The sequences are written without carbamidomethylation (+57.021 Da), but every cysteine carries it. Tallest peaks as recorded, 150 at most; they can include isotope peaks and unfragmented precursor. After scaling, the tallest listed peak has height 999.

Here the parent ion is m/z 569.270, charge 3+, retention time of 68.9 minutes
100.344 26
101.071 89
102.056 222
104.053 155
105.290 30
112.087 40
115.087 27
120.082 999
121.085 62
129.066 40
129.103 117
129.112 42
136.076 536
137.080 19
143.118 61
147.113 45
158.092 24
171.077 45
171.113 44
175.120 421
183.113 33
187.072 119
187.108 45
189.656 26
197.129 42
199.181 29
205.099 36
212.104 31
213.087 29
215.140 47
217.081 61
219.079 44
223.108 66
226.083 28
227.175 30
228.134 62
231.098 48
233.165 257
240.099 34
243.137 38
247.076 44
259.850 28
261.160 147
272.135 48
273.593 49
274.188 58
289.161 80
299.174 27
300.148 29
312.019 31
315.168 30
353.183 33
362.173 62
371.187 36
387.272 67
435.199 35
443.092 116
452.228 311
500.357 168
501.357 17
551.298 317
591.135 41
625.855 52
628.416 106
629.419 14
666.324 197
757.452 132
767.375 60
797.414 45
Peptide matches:
- LFVDMFGETDVYNR [confident, 99%]
Modified residues: none
Chemical formula: C77H112N18O24S
Matched intensity: 68%
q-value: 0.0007
Observed mass: 1704.788 Da
Order taken from the database: L1-F2, V3-E8
Annotation: 120.08 [immonium F]; 136.08 [immonium Y]; 175.12 [y(1)+]; 551.30 [y(4)+]; 452.23 [y(3)+]; 233.17 [a(2)+]; 102.06 [immonium E]; 666.32 [y(5)+]; 104.05 [immonium M]; 261.16 [b(2)+]; 187.07 [internal-GE]; 289.16 [y(2)+]; 362.17 [internal-FVD]; 121.09 [immonium F isotope]; 217.08 [internal-TD]; 767.38 [y(6)+]; 231.10 [internal-ET]; 272.14 [y(2)-NH3+]; 219.08 [internal-DM-CO]; 247.08 [internal-DM]; 129.11 [immonium R]; 112.09 [immonium R-NH3]; 205.10 [internal-FG]; 435.20 [y(3)-NH3+]; 213.09 [internal-ET-H2O]; 158.09 [y(1)-NH3+]; 137.08 [immonium Y isotope]

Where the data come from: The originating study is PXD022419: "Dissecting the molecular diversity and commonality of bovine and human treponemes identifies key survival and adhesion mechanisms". Proteins were cut into peptides with trypsin. Data acquired on Q Exactive.